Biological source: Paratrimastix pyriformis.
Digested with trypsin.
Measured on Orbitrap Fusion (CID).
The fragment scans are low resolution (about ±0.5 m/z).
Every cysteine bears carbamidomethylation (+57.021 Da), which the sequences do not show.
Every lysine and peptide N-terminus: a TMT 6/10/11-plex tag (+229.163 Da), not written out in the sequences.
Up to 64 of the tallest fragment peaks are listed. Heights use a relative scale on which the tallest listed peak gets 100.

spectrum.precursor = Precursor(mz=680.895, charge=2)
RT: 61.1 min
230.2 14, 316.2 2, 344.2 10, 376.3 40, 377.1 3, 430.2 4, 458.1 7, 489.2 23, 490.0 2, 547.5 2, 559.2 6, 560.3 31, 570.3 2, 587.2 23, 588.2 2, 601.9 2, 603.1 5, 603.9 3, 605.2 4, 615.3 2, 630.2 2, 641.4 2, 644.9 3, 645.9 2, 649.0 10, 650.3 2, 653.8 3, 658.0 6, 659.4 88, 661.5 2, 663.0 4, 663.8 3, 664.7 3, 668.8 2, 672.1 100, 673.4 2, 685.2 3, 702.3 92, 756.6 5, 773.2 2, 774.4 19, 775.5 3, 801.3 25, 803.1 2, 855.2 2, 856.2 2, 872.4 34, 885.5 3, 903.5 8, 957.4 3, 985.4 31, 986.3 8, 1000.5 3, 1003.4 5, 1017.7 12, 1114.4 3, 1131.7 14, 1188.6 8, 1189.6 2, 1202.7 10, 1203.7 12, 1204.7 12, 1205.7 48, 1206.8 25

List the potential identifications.
- NNEDVAIK, probability 0.99

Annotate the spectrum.
316.2 a1; 344.2 b1; 376.3 y1; 377.1 y1 13C; 430.2 a2; 458.1 b2; 489.2 y2; 559.2 a3; 560.3 y3; 570.3 b3-NH3; 587.2 b3; 588.2 b3 13C; 659.4 y4; 672.1 precursor-H2O++; 685.2 b4-NH3; 702.3 b4; 774.4 y5; 775.5 y5 13C; 801.3 b5; 872.4 b6; 885.5 y6-H2O; 903.5 y6; 957.4 a7; 985.4 b7; 986.3 b7 13C; 1000.5 y7-NH3; 1017.7 y7

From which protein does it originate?
dual-specificity kinase (PAPYR_1970, A0ABQ8USH9), residues 191 to 198.

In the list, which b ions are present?
b1, b2, b3, b4, b5, b6 and b7.

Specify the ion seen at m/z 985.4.
m/z 985.4 represents b7, namely the first 7 residues (NNEDVAI), charge 1+.